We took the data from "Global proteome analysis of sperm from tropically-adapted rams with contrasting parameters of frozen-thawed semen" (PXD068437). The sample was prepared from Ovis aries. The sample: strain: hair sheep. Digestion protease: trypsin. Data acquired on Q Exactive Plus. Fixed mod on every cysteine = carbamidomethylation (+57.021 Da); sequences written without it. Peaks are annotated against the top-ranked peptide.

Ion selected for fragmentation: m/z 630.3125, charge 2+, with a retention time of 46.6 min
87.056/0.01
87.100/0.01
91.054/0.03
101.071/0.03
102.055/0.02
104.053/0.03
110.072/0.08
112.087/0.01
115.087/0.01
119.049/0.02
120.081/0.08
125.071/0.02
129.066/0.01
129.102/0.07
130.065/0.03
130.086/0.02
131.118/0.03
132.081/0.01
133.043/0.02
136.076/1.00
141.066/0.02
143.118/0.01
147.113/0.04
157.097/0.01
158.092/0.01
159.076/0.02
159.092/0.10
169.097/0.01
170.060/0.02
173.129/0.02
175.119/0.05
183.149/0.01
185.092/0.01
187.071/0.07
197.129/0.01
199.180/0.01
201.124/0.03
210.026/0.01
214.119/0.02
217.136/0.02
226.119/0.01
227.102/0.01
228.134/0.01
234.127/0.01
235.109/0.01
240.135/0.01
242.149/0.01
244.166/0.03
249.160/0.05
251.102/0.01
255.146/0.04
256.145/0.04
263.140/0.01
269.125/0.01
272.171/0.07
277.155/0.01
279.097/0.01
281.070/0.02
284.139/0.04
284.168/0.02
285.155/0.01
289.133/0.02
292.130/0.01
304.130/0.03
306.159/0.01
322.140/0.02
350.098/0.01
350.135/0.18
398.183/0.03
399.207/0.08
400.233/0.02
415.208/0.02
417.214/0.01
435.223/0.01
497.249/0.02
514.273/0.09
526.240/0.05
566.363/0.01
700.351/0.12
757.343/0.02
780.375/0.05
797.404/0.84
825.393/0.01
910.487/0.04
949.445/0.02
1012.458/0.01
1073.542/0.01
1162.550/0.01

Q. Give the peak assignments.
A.
ion	m/z
y1	175.119
y2	272.171
y3	400.233
y4	514.273
y5	700.351
y6	797.404
y6++	399.207
y7	910.487
y8	1073.542
b2	187.071
b3	350.135
y1-NH3	158.092
y2-NH3	255.146
y4-NH3	497.249
y6-NH3	780.375
a2	159.076
a3	322.140
int QP	226.119
int YL-CO	249.160
int DY-CO	251.102
int PW-CO	256.145
int YL	277.155
int DY	279.097
int PW	284.139
int PWN	398.183
int PWNQ	526.240
Imm-N	87.056
Imm-Q	101.071
Imm-R-NH3	112.087
Imm-Y	136.076
Imm-W	159.092

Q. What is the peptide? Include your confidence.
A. ADYLPWNQPR
Chance of being right: 0.99

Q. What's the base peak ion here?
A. The ion Imm-Y accounts for m/z 136.076: the immonium ion of tyrosine.